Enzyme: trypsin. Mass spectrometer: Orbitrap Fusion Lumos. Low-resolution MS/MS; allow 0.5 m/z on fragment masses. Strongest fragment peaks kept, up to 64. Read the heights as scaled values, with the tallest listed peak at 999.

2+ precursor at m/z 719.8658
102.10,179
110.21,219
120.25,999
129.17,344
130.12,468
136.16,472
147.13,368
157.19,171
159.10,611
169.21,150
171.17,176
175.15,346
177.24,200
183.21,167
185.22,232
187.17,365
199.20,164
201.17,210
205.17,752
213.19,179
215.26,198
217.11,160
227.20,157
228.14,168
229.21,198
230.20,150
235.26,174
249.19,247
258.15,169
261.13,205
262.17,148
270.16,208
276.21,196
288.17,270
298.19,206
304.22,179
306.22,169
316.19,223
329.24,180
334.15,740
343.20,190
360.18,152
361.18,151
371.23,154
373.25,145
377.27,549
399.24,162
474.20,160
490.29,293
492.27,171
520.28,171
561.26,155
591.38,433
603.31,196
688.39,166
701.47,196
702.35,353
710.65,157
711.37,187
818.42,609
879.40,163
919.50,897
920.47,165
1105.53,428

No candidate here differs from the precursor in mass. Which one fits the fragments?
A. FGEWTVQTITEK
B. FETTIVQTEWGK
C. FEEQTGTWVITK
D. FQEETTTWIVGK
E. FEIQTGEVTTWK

The answer is FGEWTVQTITEK, option A.

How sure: 99%
Matched peaks: 129.17 y1-H2O; 130.12 y1-NH3; 147.13 y1; 159.10 immonium W; 177.24 a2; 187.17 b2-H2O; 205.17 b2; 258.15 y2-H2O; 276.21 y2; 306.22 a3; 316.19 b3-H2O; 334.15 b3; 360.18 y3-NH3 or y6²⁺; 377.27 y3; 490.29 y4; 492.27 a4; 520.28 b4; 591.38 y5; 603.31 b5-H2O; 702.35 b6-H2O or y6-NH3; 818.42 y7; 919.50 y8; 920.47 y8 M+1; 1105.53 y9